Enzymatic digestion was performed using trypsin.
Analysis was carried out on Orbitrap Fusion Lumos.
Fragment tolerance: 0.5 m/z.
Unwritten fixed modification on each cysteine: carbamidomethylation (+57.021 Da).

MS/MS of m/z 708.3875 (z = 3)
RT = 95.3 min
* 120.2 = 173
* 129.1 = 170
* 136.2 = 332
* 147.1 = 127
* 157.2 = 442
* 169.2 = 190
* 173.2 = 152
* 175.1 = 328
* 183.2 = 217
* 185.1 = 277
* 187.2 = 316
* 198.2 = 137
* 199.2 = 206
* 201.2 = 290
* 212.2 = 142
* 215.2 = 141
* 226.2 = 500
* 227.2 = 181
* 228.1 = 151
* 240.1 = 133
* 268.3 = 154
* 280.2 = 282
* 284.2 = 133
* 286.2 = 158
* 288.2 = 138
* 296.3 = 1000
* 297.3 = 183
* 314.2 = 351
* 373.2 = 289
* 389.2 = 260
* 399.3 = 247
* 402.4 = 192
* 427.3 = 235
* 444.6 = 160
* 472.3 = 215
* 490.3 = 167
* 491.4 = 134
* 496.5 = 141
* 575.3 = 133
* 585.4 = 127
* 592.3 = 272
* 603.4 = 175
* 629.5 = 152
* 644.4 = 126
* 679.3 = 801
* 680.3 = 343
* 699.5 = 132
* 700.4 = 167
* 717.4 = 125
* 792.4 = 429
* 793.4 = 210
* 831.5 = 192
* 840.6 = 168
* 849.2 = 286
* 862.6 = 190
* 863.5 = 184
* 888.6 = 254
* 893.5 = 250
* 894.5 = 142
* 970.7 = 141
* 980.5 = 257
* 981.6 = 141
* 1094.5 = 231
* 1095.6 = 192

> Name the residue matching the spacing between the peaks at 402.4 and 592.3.
A gap of 189.9 fits tryptophan (W) with oxidation to kynurenine, residue mass 190.1.

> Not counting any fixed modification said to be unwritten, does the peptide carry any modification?
Yes. Modification entry: oxidation to kynurenine on W15.

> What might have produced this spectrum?
LSIIPQYTLNSTLSW[Trp->Kynurenin]QVR
Confidence: probable, 85%
Other contenders: none of these (outside chance, 15%)

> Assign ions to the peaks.
136.2,imm(Y)
157.2,y1-H2O
173.2,a2
175.1,y1
183.2,b2-H2O
201.2,b2
286.2,a3
296.3,b3-H2O
314.2,b3
402.4,y3
427.3,b4
575.3,y4-NH3
592.3,y4
679.3,y5
680.3,y5 isotope
792.4,y6
793.4,y6 isotope
849.2,y14++
888.6,a8
893.5,y7
894.5,y7 isotope
980.5,y8
981.6,y8 isotope
1094.5,y9
1095.6,y9 isotope

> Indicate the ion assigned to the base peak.
m/z 296.3 = b3-H2O; the first 3 residues (LSI), charge 1+ after loss of water.

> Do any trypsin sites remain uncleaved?
It has none.